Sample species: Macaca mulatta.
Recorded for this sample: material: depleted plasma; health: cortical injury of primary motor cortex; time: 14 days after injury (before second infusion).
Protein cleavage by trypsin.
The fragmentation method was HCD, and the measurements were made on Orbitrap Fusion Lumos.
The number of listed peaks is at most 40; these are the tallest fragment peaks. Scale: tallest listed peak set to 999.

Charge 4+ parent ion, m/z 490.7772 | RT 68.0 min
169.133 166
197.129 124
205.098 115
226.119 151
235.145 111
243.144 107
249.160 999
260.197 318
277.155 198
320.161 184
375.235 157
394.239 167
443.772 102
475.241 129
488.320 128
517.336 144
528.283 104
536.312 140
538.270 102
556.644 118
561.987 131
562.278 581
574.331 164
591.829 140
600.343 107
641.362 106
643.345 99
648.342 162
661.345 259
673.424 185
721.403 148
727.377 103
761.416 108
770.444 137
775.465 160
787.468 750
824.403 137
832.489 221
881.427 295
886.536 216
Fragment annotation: 260.197 [y2] | 517.336 [y4] | 673.424 [y6] | 787.468 [y7] | 394.239 [y7 2+] | 886.536 [y8] | 443.772 [y8 2+] | 536.312 [y10 2+] | 600.343 [y11 2+] | 721.403 [y13 2+] | 561.987 [y15 3+] | 277.155 [b2] | 648.342 [b5] | 761.416 [b6] | 770.444 [y7-NH3] | 591.829 [y11-NH3 2+] | 249.160 [a2] | 243.144 [internal-NK]
Candidate sequences:
- YLNKEIQNAVNGVKEIK	0.99
Modified residues: none | Error: +0.4 ppm | Backbone bonds with an ion: 10 of 16 | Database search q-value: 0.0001 | Source protein: Clusterin (CLU, A0A5F7ZJ02) | Location: 81-97 | Organism: Macaca mulatta | Residues the ladder does not order: Y1-L2, N3-K4, N8-A9, G12-V13, K14-E15, I16-K17
Further peaks fit a co-eluting peptide: FGSSLITVR/2 at m/z 490.28, with 205.098 [b2] | 375.235 [y3] | 488.320 [y4] | 775.465 [y7] | 832.489 [y8]